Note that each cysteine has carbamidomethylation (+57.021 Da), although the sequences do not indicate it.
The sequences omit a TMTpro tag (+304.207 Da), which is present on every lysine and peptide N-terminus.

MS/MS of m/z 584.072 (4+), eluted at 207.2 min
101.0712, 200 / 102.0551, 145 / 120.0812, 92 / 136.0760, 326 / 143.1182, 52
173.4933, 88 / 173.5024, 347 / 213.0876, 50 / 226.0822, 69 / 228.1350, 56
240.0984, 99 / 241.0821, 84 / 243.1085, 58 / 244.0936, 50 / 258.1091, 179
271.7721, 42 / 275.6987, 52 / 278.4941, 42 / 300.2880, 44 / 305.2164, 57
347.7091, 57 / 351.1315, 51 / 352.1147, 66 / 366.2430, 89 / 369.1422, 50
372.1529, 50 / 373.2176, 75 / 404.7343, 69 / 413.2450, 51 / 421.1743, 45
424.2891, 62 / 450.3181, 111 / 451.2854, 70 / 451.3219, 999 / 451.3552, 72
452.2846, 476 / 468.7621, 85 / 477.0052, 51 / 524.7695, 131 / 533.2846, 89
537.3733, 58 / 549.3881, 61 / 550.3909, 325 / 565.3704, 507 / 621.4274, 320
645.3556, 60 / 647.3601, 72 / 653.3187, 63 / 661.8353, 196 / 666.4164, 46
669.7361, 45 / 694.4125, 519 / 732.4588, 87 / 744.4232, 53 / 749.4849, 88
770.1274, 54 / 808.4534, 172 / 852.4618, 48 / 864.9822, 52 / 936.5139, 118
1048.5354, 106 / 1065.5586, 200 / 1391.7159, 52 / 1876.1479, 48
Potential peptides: {"FLENQEQEYVQAVK": "99%"}
Modified residues: only the fixed ones; Formula: C93[13C]14H167N21[15N]4O32; Bonds covered: 10 of 13; Protein: Annexin A1 (Anxa1, P10107); Taxon: Mus musculus; Neutral mass: 2332.259 Da
Matched peaks:
101.0712, 200 [imm. Q] / 102.0551, 145 [imm. E] / 120.0812, 92 [imm. F] / 136.0760, 326 [imm. Y] / 143.1182, 52 [?]
173.4933, 88 [?] / 173.5024, 347 [?] / 213.0876, 50 [?] / 226.0822, 69 [int. EN-H2O] / 228.1350, 56 [int. VQ]
240.0984, 99 [int. QE-H2O] / 241.0821, 84 [?] / 243.1085, 58 [int. NQ] / 244.0936, 50 [int. EN] / 258.1091, 179 [int. QE]
271.7721, 42 [?] / 275.6987, 52 [y2++] / 278.4941, 42 [?] / 300.2880, 44 [?] / 305.2164, 57 [intact tag]
347.7091, 57 [?] / 351.1315, 51 [?] / 352.1147, 66 [?] / 366.2430, 89 [?] / 369.1422, 50 [?]
372.1529, 50 [int. ENQ] / 373.2176, 75 [?] / 404.7343, 69 [?] / 413.2450, 51 [?] / 421.1743, 45 [int. QEY]
424.2891, 62 [a1] / 450.3181, 111 [?] / 451.2854, 70 [?] / 451.3219, 999 [y1] / 451.3552, 72 [?]
452.2846, 476 [b1] / 468.7621, 85 [?] / 477.0052, 51 [?] / 524.7695, 131 [?] / 533.2846, 89 [?]
537.3733, 58 [a2] / 549.3881, 61 [?] / 550.3909, 325 [y2] / 565.3704, 507 [b2] / 621.4274, 320 [y3]
645.3556, 60 [?] / 647.3601, 72 [?] / 653.3187, 63 [?] / 661.8353, 196 [?] / 666.4164, 46 [a3]
669.7361, 45 [?] / 694.4125, 519 [b3] / 732.4588, 87 [y4-NH3] / 744.4232, 53 [?] / 749.4849, 88 [y4]
770.1274, 54 [?] / 808.4534, 172 [b4] / 852.4618, 48 [?] / 864.9822, 52 [?] / 936.5139, 118 [b5]
1048.5354, 106 [b6-NH3] / 1065.5586, 200 [b6] / 1391.7159, 52 [?] / 1876.1479, 48 [?]

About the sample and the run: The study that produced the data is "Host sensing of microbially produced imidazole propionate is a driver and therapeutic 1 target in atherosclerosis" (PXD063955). Species sampled: Mus musculus. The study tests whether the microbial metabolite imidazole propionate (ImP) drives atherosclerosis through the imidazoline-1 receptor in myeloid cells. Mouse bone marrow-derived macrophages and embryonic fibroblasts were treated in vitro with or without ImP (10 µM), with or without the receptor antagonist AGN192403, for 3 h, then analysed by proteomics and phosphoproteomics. Protease: trypsin. These are HCD spectra acquired on Orbitrap Fusion.